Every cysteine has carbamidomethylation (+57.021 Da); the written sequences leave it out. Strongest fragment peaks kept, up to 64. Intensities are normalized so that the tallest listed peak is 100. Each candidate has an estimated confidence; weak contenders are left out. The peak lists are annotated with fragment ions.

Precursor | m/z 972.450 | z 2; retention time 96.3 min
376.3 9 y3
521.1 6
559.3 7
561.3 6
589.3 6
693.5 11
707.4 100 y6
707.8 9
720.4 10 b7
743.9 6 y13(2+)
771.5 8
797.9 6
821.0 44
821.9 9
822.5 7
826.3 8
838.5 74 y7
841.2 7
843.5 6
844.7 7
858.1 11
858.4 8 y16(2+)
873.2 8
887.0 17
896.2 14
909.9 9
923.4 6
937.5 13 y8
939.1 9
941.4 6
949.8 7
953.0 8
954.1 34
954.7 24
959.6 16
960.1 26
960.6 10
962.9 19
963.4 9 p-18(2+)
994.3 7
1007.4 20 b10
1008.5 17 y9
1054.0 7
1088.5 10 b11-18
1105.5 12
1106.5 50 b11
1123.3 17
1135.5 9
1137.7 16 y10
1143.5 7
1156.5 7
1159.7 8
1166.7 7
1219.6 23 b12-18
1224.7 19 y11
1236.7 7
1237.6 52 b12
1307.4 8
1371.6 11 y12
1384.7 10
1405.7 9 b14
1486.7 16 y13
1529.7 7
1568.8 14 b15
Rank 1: DITGADFSEAVMPAYTQK
Probability correct: 99%
Other candidates: none
PTMs: none | Molecular formula: C85H130N20O30S | Theoretical neutral mass: 1942.8982 Da | Matched intensity: 50% | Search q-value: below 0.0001 | From protein: Ion transport domain-containing protein (AB1Y20_014925, A0AB34JV95) | Protein positions: 140-157 | Stretches of unproven order: D1-I2, T3-A5, P13-A14, T16-K18

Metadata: The specimen is from Prymnesium parvum. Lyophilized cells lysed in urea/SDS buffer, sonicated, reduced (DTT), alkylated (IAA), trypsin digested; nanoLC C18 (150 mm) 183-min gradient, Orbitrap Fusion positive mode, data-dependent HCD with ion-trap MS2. The sample: strain: 12B1; material: lyophilized cell pellet; extract: tryptic peptides (urea/SDS lysate). Enzyme: trypsin. Acquisition: CID on Orbitrap Fusion. Fragment m/z values are accurate only to about 0.5.